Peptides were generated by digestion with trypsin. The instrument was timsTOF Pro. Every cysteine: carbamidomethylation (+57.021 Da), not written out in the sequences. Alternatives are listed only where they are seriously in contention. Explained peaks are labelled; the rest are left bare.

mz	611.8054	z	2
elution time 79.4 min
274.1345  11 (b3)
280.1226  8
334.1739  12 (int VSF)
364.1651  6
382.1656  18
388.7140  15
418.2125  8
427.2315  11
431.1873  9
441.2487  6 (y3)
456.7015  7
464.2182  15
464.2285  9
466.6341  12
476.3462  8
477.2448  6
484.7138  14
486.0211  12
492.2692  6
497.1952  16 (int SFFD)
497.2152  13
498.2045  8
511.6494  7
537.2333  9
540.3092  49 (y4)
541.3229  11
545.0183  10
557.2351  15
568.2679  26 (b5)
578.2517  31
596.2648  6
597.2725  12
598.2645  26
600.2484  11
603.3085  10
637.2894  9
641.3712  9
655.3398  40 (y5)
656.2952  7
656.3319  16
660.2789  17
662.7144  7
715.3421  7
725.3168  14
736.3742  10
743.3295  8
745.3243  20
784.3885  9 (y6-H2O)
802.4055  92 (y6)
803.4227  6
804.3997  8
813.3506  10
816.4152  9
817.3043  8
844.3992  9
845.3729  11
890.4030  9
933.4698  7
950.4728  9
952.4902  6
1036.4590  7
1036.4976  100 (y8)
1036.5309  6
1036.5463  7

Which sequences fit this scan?
SVSFFDVFFK (0.99)

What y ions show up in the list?
y3, y4, y5, y6 and y8.